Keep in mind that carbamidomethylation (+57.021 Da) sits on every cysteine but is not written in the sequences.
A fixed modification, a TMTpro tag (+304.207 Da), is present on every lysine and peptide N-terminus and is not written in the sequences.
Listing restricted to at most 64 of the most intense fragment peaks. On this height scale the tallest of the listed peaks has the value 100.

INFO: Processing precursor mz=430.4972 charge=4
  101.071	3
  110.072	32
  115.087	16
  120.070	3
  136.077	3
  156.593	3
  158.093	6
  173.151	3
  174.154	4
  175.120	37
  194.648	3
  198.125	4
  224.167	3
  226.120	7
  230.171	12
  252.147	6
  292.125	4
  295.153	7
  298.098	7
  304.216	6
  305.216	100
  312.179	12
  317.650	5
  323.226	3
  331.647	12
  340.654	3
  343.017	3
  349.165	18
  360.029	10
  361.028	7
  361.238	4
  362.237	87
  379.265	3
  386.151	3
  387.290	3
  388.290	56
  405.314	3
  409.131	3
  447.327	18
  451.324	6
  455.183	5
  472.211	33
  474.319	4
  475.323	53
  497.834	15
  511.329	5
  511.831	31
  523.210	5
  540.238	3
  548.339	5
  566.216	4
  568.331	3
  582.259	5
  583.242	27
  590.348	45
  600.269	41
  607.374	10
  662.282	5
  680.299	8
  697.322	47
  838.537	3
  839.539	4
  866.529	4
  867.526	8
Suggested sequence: GIDKPQCHR
Confidence: 99%
Calculated mass: 1717.9543 Da; Share of listed intensity explained: 73%; Cleavages seen: 8 of 8; Neutral mass: 1717.960 Da; Residues whose order the peaks leave open: none
Peak identities:
  101.071	3 imm Q
  110.072	32 imm H
  115.087	16 ?
  120.070	3 ?
  136.077	3 ?
  156.593	3 y2²⁺
  158.093	6 y1-NH3
  173.151	3 ?
  174.154	4 ?
  175.120	37 y1
  194.648	3 ?
  198.125	4 PQ-CO internal
  224.167	3 ?
  226.120	7 PQ internal
  230.171	12 ?
  252.147	6 ?
  292.125	4 y4-NH3²⁺
  295.153	7 y2-NH3
  298.098	7 CH internal
  304.216	6 ?
  305.216	100 tag ion
  312.179	12 y2
  317.650	5 ?
  323.226	3 ?
  331.647	12 ?
  340.654	3 y5-NH3²⁺
  343.017	3 ?
  349.165	18 y5²⁺
  360.029	10 ?
  361.028	7 ?
  361.238	4 ?
  362.237	87 b1
  379.265	3 ?
  386.151	3 PQC internal
  387.290	3 ?
  388.290	56 ?
  405.314	3 ?
  409.131	3 ?
  447.327	18 a2
  451.324	6 ?
  455.183	5 y3-NH3
  472.211	33 y3
  474.319	4 ?
  475.323	53 b2
  497.834	15 ?
  511.329	5 ?
  511.831	31 b4²⁺
  523.210	5 PQCH internal
  540.238	3 ?
  548.339	5 DK internal
  566.216	4 ?
  568.331	3 ?
  582.259	5 y4-H2O
  583.242	27 y4-NH3
  590.348	45 b3
  600.269	41 y4
  607.374	10 ?
  662.282	5 ?
  680.299	8 y5-NH3
  697.322	47 y5
  838.537	3 ?
  839.539	4 ?
  866.529	4 ?
  867.526	8 ?

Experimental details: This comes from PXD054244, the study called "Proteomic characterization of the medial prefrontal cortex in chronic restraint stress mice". Organism of origin: Mus musculus. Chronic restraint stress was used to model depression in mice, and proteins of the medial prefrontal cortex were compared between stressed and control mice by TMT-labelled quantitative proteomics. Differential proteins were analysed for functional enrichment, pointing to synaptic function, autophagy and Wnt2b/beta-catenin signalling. Experimental condition: material: medial prefrontal cortex. For digestion, trypsin was used. These spectra were measured on Orbitrap Fusion Lumos.